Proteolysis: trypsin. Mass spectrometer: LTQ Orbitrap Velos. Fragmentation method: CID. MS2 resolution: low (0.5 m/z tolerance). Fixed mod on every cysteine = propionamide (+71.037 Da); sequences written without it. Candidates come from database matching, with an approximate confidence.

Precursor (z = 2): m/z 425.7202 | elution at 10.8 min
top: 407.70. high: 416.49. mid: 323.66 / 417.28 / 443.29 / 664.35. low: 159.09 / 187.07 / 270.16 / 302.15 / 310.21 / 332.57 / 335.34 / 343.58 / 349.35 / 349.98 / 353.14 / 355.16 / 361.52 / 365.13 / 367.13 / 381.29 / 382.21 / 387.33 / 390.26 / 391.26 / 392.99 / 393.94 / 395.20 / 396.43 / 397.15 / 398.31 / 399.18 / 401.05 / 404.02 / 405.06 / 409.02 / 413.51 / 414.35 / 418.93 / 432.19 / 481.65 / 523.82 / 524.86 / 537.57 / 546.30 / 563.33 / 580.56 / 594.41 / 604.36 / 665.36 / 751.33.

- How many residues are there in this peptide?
  8 amino acid residues.

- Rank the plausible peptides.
  VSTMPTSK
Confidence: almost certain, 98%

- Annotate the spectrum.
  187.07  b2
323.66  y6-H2O++
416.49  precursor-H2O++
432.19  y4
563.33  y5
664.35  y6
665.36  y6 isotope
751.33  y7

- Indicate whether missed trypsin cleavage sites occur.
  No.

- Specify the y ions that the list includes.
  y4, y5, y6 and y7.

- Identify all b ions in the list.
  b2.